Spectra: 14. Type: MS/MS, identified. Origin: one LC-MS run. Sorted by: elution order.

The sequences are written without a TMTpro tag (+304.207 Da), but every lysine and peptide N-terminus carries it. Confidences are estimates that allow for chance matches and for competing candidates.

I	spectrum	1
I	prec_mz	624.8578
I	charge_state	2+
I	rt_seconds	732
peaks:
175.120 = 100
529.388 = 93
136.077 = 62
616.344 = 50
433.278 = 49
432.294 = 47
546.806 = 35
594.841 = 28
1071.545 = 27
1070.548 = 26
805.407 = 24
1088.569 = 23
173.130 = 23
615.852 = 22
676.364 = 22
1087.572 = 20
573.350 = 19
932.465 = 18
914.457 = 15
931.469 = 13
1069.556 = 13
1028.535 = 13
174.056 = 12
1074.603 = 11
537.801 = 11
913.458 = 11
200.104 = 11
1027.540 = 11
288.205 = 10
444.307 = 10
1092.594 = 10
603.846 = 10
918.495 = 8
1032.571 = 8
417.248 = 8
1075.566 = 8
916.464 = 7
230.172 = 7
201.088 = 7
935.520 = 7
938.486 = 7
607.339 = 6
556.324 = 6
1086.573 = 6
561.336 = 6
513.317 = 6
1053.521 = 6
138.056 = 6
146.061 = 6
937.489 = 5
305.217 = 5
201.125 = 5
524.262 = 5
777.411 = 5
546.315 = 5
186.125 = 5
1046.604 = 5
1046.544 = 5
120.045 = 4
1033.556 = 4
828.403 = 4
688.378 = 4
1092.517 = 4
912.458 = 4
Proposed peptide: QQDEIRR (confidence 95%)
Error: +8.3 ppm
Share of listed intensity explained: 35%
Bond coverage: 6 of 6
Protein: Coronin-2B (Coro2b, Q8BH44)
Measured neutral mass: 1247.701 Da
Annotated peaks: 175.120: y1; 616.344: prec-NH3^2; 433.278: b1; 805.407: b4; 615.852: prec-H2O^2; 676.364: b3; 573.350: y4; 1074.603: b6; 537.801: b6^2; 444.307: y3; 918.495: b5; 556.324: y4-NH3; 561.336: b2; 305.217: tag ion; 777.411: a4; 1046.604: a6; 688.378: y5

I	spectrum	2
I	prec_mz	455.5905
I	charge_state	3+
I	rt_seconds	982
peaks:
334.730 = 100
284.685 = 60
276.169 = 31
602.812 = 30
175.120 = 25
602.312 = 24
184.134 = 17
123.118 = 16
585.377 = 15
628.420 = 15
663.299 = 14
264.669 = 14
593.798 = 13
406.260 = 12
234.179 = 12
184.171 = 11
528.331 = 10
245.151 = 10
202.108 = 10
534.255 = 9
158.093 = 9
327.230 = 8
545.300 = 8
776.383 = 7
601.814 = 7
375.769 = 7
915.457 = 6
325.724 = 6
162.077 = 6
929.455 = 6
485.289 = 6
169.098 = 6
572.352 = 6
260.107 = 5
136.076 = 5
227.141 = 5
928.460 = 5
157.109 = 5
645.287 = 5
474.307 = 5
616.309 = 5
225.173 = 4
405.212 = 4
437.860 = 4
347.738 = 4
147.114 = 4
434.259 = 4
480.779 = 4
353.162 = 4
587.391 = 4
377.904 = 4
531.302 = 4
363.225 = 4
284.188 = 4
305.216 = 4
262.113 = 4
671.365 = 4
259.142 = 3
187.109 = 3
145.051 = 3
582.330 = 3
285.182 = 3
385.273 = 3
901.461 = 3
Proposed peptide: QRLEEETR (confidence 99%)
Error: +8.5 ppm
Share of listed intensity explained: 21%
Bond coverage: 6 of 7
Protein: Peripherin (Prph, P15331)
Measured neutral mass: 1363.750 Da
Annotated peaks: 276.169: y2; 175.120: y1; 663.299: y5; 534.255: y4; 158.093: y1-NH3; 545.300: b6^2; 776.383: y6; 915.457: y7-NH3; 572.352: b2-NH3; 157.109: y1-H2O; 645.287: y5-H2O; 405.212: y3; 480.779: b5^2; 305.216: tag ion; 259.142: y2-NH3

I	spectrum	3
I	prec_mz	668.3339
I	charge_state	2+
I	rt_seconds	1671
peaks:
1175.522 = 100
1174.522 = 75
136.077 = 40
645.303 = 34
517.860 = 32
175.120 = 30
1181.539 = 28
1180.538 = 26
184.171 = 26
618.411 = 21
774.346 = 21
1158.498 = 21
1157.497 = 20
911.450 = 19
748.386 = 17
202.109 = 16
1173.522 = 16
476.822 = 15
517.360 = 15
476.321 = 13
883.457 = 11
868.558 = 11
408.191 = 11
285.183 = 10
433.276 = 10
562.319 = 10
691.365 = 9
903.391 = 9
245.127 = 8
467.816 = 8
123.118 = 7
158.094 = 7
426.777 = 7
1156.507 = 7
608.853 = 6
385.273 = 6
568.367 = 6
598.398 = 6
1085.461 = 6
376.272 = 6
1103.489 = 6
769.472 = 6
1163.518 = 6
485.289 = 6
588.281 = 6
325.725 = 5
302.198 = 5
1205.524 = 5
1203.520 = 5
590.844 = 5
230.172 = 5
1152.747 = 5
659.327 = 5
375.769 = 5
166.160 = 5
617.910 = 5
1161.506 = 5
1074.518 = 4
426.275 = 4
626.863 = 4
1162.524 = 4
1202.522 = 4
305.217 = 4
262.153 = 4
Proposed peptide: QEEGYYSR (confidence 99%)
Error: +7.9 ppm
Share of listed intensity explained: 30%
Bond coverage: 7 of 7
Protein: Afadin (Afdn, Q9QZQ1)
Measured neutral mass: 1334.653 Da
Annotated peaks: 136.077: imm. Y; 645.303: y5; 175.120: y1; 774.346: y6; 911.450: b5; 748.386: b4; 883.457: a5; 408.191: y3-NH3; 433.276: b1; 562.319: b2; 691.365: b3; 903.391: y7; 245.127: y2-NH3; 158.094: y1-NH3; 588.281: y4; 659.327: prec-H2O^2; 1074.518: b6; 305.217: tag ion; 262.153: y2

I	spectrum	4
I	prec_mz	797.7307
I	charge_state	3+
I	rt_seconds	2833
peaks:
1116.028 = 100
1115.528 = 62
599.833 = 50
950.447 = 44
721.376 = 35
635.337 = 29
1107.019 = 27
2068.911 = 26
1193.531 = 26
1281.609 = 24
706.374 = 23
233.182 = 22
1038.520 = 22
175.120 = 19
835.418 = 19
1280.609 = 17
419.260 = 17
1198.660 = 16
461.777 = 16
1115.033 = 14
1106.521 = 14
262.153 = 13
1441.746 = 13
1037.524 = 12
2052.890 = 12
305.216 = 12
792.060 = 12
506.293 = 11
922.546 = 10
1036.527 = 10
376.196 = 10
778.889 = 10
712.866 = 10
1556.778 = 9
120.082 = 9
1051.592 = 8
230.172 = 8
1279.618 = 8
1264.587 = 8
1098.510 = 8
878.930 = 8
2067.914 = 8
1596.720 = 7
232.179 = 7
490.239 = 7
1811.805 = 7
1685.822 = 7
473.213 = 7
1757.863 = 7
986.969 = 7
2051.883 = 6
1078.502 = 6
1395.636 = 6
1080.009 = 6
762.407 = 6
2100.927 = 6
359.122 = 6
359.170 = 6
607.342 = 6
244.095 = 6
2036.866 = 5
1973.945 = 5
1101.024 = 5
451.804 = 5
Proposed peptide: NSEAEDQDFEKNNSR (confidence 99%)
Error: +4.5 ppm
Share of listed intensity explained: 50%
Bond coverage: 14 of 14
Protein: Elongin-A (Eloa, Q8CB77)
Measured neutral mass: 2390.170 Da
Annotated peaks: 599.833: y7^2; 950.447: b6; 721.376: y9^2; 635.337: b3; 1193.531: b8; 706.374: b4; 175.120: y1; 835.418: b5; 419.260: b1; 1198.660: y7; 461.777: y5^2; 262.153: y2; 1441.746: y9; 305.216: tag ion; 792.060: prec-NH3^3; 506.293: b2; 922.546: y5; 376.196: y3; 778.889: y10^2; 712.866: y9-NH3^2; 1556.778: y10; 120.082: imm. F; 1051.592: y6; 878.930: y12^2; 490.239: y4; 1685.822: y11; 473.213: y4-NH3; 986.969: y14^2; 1078.502: b7; 359.122: internal DQD; 359.170: y3-NH3; 607.342: a3; 244.095: internal DQ

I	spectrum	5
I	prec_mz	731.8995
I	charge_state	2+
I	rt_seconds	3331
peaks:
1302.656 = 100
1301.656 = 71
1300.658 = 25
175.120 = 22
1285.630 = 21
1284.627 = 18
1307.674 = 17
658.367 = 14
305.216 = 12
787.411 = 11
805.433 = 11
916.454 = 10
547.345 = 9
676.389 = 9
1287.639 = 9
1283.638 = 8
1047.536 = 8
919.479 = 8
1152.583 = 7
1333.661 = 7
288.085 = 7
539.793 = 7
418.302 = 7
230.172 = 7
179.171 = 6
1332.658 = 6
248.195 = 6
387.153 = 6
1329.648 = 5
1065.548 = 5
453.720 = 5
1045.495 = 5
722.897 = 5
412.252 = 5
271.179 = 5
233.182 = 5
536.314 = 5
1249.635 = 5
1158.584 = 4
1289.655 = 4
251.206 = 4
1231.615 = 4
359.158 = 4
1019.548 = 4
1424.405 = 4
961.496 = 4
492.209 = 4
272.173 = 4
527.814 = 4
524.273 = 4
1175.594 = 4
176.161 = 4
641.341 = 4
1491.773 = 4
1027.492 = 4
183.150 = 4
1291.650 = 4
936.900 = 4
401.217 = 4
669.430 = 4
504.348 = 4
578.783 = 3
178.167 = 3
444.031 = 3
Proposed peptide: LEEENQQLR (confidence 99%)
Error: +6.6 ppm
Share of listed intensity explained: 25%
Bond coverage: 8 of 8
Protein: Ankrd35 protein (Ankrd35, A6H648)
Measured neutral mass: 1461.784 Da
Annotated peaks: 175.120: y1; 658.367: y5; 305.216: tag ion; 787.411: y6; 805.433: b4; 916.454: y7; 547.345: b2; 676.389: b3; 1047.536: b6; 919.479: b5; 418.302: b1; 1045.495: y8; 722.897: prec-H2O^2; 271.179: y2-NH3; 1175.594: b7; 641.341: y5-NH3; 1027.492: y8-H2O

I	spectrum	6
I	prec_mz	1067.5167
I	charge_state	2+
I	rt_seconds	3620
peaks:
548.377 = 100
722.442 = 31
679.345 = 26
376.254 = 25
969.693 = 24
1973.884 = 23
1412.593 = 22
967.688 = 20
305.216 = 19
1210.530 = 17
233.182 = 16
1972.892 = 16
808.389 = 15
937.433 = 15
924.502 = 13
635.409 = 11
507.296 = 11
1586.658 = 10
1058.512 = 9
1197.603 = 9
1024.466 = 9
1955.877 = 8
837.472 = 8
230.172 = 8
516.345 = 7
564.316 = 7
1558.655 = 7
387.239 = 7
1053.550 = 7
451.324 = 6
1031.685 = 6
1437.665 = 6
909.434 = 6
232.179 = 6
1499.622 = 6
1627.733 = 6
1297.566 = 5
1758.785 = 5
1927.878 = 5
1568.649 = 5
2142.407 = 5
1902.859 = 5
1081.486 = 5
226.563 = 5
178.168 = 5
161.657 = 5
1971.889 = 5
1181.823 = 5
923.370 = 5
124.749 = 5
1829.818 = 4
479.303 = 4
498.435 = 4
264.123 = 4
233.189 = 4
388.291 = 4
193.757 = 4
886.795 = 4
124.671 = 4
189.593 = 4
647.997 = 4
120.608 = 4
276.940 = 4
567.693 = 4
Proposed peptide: AMGDEESGESDSSPK (confidence 99%)
Error: +7.5 ppm
Share of listed intensity explained: 64%
Bond coverage: 14 of 14
Protein: Disks large-associated protein 2 (Dlgap2, Q8BJ42)
Measured neutral mass: 2133.019 Da
Annotated peaks: 548.377: y2; 722.442: y4; 679.345: b4; 376.254: b1; 1412.593: b11; 305.216: tag ion; 1210.530: b9; 808.389: b5; 937.433: b6; 924.502: y6; 635.409: y3; 507.296: b2; 1586.658: b13; 1058.512: prec-H2O^2; 1197.603: y9; 1024.466: b7; 837.472: y5; 564.316: b3; 1558.655: a13; 1053.550: y7; 451.324: y1; 1437.665: y11-H2O; 909.434: a6; 1499.622: b12; 1627.733: y13; 1297.566: b10; 1758.785: y14; 1568.649: b13-H2O; 1081.486: b8; 479.303: a2

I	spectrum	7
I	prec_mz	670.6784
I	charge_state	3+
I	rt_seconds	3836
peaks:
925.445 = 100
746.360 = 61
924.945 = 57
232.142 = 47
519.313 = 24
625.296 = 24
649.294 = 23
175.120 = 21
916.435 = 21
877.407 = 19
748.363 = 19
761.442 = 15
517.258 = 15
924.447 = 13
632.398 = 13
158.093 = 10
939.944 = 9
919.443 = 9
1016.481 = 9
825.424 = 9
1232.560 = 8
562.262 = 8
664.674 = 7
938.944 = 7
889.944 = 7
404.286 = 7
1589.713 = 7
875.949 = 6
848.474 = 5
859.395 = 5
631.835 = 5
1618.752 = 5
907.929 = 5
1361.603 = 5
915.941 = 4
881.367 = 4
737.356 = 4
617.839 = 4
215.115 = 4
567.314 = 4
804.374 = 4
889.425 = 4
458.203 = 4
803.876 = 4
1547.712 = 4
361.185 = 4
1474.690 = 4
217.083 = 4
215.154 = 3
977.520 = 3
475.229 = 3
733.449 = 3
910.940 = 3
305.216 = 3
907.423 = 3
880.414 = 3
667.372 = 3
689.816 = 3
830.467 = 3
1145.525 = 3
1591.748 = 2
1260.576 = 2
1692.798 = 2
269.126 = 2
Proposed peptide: VDLESEREVSSNEGR (confidence 99%)
Error: +7.3 ppm
Share of listed intensity explained: 61%
Bond coverage: 14 of 14
Protein: Ras-related protein Rap-2a (Rap2a, Q80ZJ1)
Measured neutral mass: 2009.013 Da
Annotated peaks: 746.360: y13^2; 232.142: y2; 519.313: b2; 625.296: y11^2; 649.294: y6; 175.120: y1; 877.407: y8; 748.363: y7; 761.442: b4; 517.258: y9^2; 632.398: b3; 158.093: y1-NH3; 1016.481: y9-NH3; 825.424: b12^2; 1232.560: y11-NH3; 562.262: y5; 664.674: prec-H2O^3; 889.944: b13^2; 404.286: b1; 1589.713: y14-NH3; 848.474: b5; 859.395: y8-H2O; 631.835: b8^2; 1361.603: y12-NH3; 737.356: y13-H2O^2; 215.115: y2-NH3; 567.314: b7^2; 804.374: y14^2 isotope; 458.203: y4-NH3; 803.876: y14^2; 361.185: y3; 1474.690: y13-NH3; 217.083: internal ES; 977.520: b6; 475.229: y4; 733.449: a4; 305.216: tag ion; 689.816: y12^2; 830.467: b5-H2O; 1145.525: y10-NH3

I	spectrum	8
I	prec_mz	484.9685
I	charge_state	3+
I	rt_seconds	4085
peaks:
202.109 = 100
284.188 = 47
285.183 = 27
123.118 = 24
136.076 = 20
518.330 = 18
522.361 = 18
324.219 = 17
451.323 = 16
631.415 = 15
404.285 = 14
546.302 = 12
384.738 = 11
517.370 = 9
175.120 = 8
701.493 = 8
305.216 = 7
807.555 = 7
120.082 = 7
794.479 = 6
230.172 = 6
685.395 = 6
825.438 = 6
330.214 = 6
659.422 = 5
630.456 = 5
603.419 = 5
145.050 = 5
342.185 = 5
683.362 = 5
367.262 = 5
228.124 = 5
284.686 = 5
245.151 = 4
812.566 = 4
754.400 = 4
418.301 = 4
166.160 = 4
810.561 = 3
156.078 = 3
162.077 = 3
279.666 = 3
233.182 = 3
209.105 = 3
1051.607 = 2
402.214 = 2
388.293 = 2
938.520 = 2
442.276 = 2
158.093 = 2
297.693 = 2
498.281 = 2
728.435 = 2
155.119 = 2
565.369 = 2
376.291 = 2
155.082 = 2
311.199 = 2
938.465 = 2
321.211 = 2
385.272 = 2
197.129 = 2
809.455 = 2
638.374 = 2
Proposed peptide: VNLYHAK (confidence 98%)
Error: +6.2 ppm
Share of listed intensity explained: 25%
Bond coverage: 6 of 6
Protein: Synaptotagmin-4 (Syt4, P40749)
Measured neutral mass: 1451.884 Da
Annotated peaks: 136.076: imm. Y; 518.330: b2; 522.361: y2; 451.323: y1; 631.415: b3; 404.285: b1; 305.216: tag ion; 794.479: b4; 330.214: y3^2; 659.422: y3; 603.419: a3; 376.291: a1
Probably mixed in: VLIAAHGNSLR [z=3] - 175.120: y1; 517.370: b2; 546.302: y5; 630.456: b3; 683.362: y6; 701.493: b4; 754.400: y7; 825.438: y8; 938.520: y9; 1051.607: y10

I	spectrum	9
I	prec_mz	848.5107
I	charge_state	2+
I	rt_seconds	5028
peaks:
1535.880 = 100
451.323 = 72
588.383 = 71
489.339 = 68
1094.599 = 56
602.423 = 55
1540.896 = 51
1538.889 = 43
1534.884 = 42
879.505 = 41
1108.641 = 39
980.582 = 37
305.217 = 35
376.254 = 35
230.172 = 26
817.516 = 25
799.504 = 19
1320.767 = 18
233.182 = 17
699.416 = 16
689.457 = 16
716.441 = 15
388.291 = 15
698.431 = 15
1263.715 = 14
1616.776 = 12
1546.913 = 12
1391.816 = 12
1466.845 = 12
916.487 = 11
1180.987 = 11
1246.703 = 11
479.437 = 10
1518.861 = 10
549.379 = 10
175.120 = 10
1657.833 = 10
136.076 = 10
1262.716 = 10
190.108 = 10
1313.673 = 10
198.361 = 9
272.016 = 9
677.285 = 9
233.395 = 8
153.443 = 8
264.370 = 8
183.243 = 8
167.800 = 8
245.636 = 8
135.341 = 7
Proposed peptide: ALISQYQHK (confidence 99%)
Error: +6.1 ppm
Share of listed intensity explained: 54%
Bond coverage: 8 of 8
Protein: Dedicator of cytokinesis protein 3 (Dock3, Q8CIQ7)
Measured neutral mass: 1695.007 Da
Annotated peaks: 451.323: y1; 588.383: y2; 489.339: b2; 1094.599: y6; 602.423: b3; 879.505: y4; 1108.641: b7; 980.582: b6; 305.217: tag ion; 376.254: b1; 817.516: b5; 799.504: b5-H2O; 1320.767: y8; 699.416: y3-NH3; 689.457: b4; 716.441: y3; 698.431: y3-H2O; 136.076: imm. Y

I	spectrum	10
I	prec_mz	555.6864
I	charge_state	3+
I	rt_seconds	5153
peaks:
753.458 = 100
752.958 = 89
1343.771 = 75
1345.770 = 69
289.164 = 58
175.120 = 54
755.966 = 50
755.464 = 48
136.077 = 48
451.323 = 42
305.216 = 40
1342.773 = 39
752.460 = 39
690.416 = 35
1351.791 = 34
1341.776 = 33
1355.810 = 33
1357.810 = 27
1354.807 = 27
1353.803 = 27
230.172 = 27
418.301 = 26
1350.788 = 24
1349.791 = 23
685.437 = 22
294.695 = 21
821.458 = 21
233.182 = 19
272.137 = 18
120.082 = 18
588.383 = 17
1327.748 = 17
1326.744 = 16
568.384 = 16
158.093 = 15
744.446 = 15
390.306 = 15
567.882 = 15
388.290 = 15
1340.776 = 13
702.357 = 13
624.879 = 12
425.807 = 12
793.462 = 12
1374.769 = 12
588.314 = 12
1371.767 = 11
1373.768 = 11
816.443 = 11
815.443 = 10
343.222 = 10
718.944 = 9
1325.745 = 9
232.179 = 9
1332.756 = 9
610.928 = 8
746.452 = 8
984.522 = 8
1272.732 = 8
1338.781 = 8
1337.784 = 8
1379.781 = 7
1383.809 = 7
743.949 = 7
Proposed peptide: IKINGLENR (confidence 99%)
Error: +8.6 ppm
Share of listed intensity explained: 19%
Bond coverage: 7 of 8
Protein: Filamin-B (Flnb, Q80X90)
Measured neutral mass: 1664.037 Da
Annotated peaks: 289.164: y2; 175.120: y1; 305.216: tag ion; 418.301: b1; 272.137: y2-NH3; 568.384: b5^2 isotope; 158.093: y1-NH3; 390.306: a1; 567.882: b5^2; 702.357: y6; 425.807: b2^2; 588.314: y5; 815.443: y7

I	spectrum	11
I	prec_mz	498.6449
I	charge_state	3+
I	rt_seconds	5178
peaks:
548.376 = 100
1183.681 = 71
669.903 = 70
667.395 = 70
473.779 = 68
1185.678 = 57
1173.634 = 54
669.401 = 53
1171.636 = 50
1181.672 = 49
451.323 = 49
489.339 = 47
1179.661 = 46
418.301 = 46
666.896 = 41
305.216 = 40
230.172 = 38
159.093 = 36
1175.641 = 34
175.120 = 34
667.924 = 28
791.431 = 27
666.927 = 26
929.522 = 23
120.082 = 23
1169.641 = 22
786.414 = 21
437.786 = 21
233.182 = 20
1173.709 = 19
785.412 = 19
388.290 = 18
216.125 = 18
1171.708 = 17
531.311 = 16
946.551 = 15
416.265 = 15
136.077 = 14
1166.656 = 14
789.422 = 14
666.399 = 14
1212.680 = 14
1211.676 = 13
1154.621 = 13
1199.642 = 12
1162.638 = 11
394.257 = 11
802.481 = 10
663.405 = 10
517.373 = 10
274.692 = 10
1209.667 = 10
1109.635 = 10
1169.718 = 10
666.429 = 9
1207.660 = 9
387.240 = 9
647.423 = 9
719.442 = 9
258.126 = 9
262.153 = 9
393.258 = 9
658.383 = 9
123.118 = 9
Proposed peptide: LAWRDPK (confidence 95%)
Error: +7.8 ppm
Share of listed intensity explained: 28%
Bond coverage: 5 of 6
Protein: Chondroitin sulfate proteoglycan 4 (Cspg4, Q8VHY0)
Measured neutral mass: 1492.913 Da
Annotated peaks: 548.376: y2; 473.779: b5^2; 451.323: y1; 489.339: b2; 418.301: b1; 305.216: tag ion; 159.093: imm. W; 929.522: b5-NH3; 946.551: b5; 416.265: b4^2; 802.481: y4-NH3; 663.405: y3; 274.692: y2^2; 647.423: a3

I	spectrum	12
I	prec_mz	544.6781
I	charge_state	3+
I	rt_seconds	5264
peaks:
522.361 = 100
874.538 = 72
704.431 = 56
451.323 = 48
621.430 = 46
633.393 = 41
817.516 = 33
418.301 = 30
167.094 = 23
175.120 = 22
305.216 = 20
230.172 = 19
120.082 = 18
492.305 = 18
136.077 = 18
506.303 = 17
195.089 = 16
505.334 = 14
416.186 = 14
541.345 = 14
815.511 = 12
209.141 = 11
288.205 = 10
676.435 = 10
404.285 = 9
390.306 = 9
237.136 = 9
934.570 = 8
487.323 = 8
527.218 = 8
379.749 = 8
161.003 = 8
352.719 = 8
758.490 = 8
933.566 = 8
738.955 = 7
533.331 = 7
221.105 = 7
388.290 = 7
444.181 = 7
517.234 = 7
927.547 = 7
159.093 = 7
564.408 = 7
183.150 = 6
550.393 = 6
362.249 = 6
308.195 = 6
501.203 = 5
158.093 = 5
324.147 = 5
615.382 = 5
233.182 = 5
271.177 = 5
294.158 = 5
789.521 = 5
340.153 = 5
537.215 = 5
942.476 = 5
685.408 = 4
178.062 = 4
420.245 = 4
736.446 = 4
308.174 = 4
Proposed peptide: ISQALGHVAK (confidence 99%)
Error: +6.7 ppm
Share of listed intensity explained: 65%
Bond coverage: 9 of 9
Protein: E3 ubiquitin-protein ligase RNF25 (Rnf25, Q9QZR0)
Measured neutral mass: 1631.012 Da
Annotated peaks: 522.361: y2; 874.538: b6; 704.431: b4; 451.323: y1; 621.430: y3; 633.393: b3; 817.516: b5; 418.301: b1; 167.094: internal GH-CO; 305.216: tag ion; 506.303: b7^2; 195.089: internal GH; 505.334: b2; 815.511: y5; 209.141: internal HV-CO; 676.435: a4; 390.306: a1; 237.136: internal HV; 487.323: b2-H2O; 379.749: y4^2; 758.490: y4; 615.382: b3-H2O; 294.158: internal GHV; 789.521: a5; 308.174: internal LGH

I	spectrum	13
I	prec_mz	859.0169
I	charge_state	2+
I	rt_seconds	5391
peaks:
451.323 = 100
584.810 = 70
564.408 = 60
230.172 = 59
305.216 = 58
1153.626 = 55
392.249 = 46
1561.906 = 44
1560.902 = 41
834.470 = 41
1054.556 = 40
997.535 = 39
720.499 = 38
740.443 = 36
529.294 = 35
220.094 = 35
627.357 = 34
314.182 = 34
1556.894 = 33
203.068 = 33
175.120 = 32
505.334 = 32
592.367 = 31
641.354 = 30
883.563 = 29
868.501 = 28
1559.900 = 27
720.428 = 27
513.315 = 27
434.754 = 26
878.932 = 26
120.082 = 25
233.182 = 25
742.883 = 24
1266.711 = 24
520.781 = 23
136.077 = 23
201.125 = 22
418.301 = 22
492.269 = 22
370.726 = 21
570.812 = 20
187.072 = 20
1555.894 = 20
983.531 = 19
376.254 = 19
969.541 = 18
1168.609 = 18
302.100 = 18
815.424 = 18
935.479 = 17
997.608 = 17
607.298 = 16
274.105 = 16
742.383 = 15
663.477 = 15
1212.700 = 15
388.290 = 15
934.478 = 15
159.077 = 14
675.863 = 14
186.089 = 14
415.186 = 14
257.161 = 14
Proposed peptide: SLSQNYGVLK (confidence 99%)
Error: +7.3 ppm
Share of listed intensity explained: 38%
Bond coverage: 9 of 9
Protein: Peroxiredoxin-2 (Prdx2, Q61171)
Measured neutral mass: 1716.019 Da
Annotated peaks: 451.323: y1; 564.408: y2; 305.216: tag ion; 1153.626: b8; 392.249: b1; 834.470: b5; 1054.556: b7; 997.535: b6; 720.499: y4; 505.334: b2; 592.367: b3; 883.563: y5; 720.428: b4; 1266.711: b9; 136.077: imm. Y; 969.541: a6; 997.608: y6; 663.477: y3; 1212.700: y8

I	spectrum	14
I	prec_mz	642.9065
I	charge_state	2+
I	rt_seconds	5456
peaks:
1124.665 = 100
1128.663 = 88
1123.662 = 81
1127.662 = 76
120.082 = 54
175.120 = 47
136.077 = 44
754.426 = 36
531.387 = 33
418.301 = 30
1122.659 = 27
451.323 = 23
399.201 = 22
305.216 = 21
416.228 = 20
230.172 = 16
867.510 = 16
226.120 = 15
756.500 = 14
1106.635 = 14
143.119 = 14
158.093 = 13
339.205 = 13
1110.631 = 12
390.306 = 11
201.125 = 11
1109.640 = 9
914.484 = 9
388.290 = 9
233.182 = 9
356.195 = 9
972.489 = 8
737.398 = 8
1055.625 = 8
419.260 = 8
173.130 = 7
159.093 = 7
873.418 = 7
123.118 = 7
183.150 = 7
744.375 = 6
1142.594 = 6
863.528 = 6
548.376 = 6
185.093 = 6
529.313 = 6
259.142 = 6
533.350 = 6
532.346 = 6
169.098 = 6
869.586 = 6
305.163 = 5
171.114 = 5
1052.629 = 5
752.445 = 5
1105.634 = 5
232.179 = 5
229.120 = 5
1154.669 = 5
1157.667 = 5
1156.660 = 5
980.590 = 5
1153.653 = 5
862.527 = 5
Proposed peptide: LLPQLPSGR (confidence 98%)
Error: +7.6 ppm
Share of listed intensity explained: 27%
Bond coverage: 5 of 8
Protein: Centrosomal protein of 170 kDa protein B (Cep170b, Q80U49)
Measured neutral mass: 1283.798 Da
Annotated peaks: 175.120: y1; 754.426: y7; 531.387: b2; 418.301: b1; 399.201: y4-NH3; 305.216: tag ion; 416.228: y4; 867.510: y8; 756.500: b4; 158.093: y1-NH3; 339.205: internal LPQ; 390.306: a1; 737.398: y7-NH3; 529.313: y5; 869.586: b5

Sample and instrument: In terms of species, the sample is from Mus musculus. Sample conditions: run type: fraction series; material: hippocampus; fraction: 14. Cleaved with trypsin. Peptides were fragmented with HCD and the spectra were recorded on Orbitrap Exploris 480.